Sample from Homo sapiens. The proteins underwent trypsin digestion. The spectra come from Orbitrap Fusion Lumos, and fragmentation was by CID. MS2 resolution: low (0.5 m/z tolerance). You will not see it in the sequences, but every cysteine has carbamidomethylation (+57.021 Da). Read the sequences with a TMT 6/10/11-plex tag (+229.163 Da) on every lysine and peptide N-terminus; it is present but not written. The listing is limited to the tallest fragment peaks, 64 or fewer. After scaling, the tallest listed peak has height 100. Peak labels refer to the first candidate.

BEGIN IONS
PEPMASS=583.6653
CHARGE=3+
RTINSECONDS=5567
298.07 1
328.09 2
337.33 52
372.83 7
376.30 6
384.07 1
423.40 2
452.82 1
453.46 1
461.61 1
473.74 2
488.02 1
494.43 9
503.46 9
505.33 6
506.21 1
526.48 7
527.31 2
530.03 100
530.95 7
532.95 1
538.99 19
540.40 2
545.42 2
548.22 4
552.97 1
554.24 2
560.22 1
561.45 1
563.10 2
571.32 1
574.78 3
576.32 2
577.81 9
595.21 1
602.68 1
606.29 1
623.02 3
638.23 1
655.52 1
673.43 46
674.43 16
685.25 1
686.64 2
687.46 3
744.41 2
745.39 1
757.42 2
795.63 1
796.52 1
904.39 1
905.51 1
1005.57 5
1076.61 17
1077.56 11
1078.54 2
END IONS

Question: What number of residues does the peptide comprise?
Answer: 12 residues long.

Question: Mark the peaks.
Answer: 530.03 (b8-H2O^2), 337.33 (y4^2), 673.43 (y4), 538.99 (b8^2), 1076.61 (b8), 674.43 (y4 13C), 1077.56 (b8 13C), 494.43 (b7-H2O^2), 577.81 (parent-H2O^3), 503.46 (b7^2), 372.83 (y5^2), 505.33 (y2), 376.30 (y1), 1005.57 (b7), 687.46 (b11^2), 623.02 (b10^2), 744.41 (y5), 506.21 (y2 13C), 745.39 (y5 13C)

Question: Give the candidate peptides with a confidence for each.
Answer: AVLDEFTAPAEK, probability 99%

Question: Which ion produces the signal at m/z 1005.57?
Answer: The peak at m/z 1005.57 comes from b7, that is, the first 7 residues (AVLDEFT), charge 1+.

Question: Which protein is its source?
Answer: NEDD4-binding protein 1 (N4BP1, O75113), residues 5 to 16.

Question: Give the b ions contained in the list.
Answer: b7, b8, b10 and b11.

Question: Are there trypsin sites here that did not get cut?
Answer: No missed sites.